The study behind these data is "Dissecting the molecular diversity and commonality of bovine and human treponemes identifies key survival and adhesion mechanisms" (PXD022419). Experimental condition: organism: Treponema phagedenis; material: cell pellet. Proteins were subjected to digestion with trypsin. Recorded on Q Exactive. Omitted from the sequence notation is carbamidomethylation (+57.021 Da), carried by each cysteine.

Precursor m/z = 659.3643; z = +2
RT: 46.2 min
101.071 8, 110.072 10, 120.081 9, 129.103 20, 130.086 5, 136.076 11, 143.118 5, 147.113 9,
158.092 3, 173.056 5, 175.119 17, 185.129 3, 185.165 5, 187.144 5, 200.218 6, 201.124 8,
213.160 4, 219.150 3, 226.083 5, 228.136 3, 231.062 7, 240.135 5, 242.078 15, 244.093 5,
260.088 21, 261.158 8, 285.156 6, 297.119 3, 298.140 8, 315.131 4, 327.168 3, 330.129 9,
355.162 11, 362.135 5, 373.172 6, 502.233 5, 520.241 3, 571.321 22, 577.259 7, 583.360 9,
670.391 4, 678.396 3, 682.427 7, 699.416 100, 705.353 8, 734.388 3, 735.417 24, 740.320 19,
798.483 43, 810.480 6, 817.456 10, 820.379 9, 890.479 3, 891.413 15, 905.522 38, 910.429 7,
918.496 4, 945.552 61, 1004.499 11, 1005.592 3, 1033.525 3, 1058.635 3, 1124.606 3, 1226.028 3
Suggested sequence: DGSLFVPLRGEK - firm
Modified residues: none
Formula: C59H96N16O18
Calculated monoisotopic mass: 1316.7089 Da
Precursor error: +3.9 ppm
Bonds covered: 6 of 11
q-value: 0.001
Precursor neutral mass: 1316.714 Da
Annotated peaks: 699.42 y6; 945.55 y8; 798.48 y7; 260.09 b3; 129.10 y1-H2O; 242.08 b3-H2O; 355.16 b4-H2O; 120.08 immonium F; 147.11 y1; 261.16 int LF; 201.12 int SL; 373.17 b4; 130.09 y1-NH3; 173.06 b2; 502.23 b5-H2O; 1058.64 y9; 520.24 b5
Further peaks fit a co-eluting peptide: DSILADSNLSER/2 at m/z 660.33, with 175.12 y1; 705.35 y6; 820.38 y7; 891.41 y8; 1004.50 y9